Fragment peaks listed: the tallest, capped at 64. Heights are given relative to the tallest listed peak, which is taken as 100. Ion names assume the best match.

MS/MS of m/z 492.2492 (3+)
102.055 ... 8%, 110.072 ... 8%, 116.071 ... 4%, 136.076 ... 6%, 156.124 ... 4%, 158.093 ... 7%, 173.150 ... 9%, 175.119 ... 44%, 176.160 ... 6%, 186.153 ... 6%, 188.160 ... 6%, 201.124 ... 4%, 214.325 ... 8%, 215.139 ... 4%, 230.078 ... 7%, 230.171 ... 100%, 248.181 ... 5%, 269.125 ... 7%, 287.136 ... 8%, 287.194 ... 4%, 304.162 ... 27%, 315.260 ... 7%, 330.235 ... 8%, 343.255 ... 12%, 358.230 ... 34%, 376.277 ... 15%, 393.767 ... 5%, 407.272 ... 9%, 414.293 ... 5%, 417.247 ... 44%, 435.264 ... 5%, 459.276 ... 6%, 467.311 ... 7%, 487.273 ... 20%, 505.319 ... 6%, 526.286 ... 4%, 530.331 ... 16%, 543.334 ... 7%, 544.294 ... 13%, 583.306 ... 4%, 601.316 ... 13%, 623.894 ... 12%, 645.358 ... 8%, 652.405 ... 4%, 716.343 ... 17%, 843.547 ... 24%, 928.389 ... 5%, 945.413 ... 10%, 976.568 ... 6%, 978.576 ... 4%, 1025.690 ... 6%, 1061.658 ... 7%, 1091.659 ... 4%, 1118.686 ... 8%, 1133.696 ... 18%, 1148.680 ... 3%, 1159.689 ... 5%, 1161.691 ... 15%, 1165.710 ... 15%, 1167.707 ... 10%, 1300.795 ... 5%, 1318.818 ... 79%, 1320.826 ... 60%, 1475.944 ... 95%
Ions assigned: 102.055 [Imm-E] | 158.093 [y(1)-NH3] | 175.119 [y(1)] | 230.078 [int(GGD)] | 230.171 [tag ion] | 287.136 [y(2)-NH3] | 304.162 [y(2)] | 330.235 [a(1)] | 358.230 [b(1)] | 417.247 [y(3)] | 459.276 [a(2)] | 487.273 [b(2)] | 526.286 [b(3)-H2O] | 530.331 [y(4)] | 544.294 [b(3)] | 583.306 [b(4)-H2O] | 601.316 [b(4)] | 645.358 [y(5)] | 716.343 [b(5)] | 928.389 [b(7)-NH3] | 945.413 [b(7)]
Candidates, best first:
* (tmt)-QEGGDNDLIER (99%)
Modifications: a TMT 6/10/11-plex tag on the N-terminus
Calculated monoisotopic mass: 1473.7262 Da
Mass error: -0.3 ppm
Explained intensity: 43%
Protein: Adenylosuccinate lyase (ADSL, P30566)
Organism: Homo sapiens

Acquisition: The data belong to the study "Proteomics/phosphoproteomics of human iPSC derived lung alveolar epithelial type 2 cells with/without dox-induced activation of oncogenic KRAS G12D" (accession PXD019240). The sample was obtained from Homo sapiens. Conditions of this sample: strain: iPSC line with NKX2-1 GFP and SFTPC tdTomato reporters; material: iPSC-derived alveolar epithelial type 2 cells; genotype: doxycycline-inducible KRAS G12D in AAVS1; extract: whole proteome; tmt mix: doxycycline vs vehicle. Digestion of the proteins employed trypsin. Run on Q Exactive HF-X. The software merged each recognised isotope cluster into one peak at charge 1.